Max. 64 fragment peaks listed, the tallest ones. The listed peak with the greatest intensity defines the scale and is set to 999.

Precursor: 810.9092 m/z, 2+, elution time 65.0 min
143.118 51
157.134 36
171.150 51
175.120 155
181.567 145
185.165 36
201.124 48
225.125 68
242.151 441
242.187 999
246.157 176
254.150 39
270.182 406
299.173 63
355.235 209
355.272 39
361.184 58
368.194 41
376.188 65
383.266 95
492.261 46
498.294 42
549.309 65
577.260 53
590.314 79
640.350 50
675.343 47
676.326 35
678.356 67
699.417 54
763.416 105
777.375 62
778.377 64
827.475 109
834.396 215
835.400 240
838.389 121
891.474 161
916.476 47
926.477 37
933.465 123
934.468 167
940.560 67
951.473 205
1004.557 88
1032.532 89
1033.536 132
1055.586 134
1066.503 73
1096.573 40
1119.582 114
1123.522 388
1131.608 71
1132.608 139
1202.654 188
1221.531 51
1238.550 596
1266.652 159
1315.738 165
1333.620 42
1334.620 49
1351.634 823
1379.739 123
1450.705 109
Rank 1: K(ac)VIDGDLC(cam)ENFLR, probability 99%
Monoisotopic mass: 1619.7977 Da | Precursor error: +3.8 ppm | Bonds covered: 10 of 12 | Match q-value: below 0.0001 | Neutral mass: 1619.804 Da | Order not fixed by the main ion series: E9-F11
Explained peaks: a1 (143.118), y1 (175.120), a2 (242.187), b2 (270.182), a3 (355.272), b3 (383.266), b4 (498.294), y11++ (676.326), y5 (678.356), y6 (838.389), y7-H2O (933.465), y7 (951.473), y8 (1066.503), y9 (1123.522), y10-NH3 (1221.531), y10 (1238.550), b11 (1333.620), b11 M+1 (1334.620), y11 (1351.634), y12 (1450.705)

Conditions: Sample origin: Saccharomyces cerevisiae. Sample conditions: material: cells; medium: medium lacking leucine and uracil. The proteins underwent trypsin digestion. Acquisition details: instrument Orbitrap Eclipse, fragmentation HCD.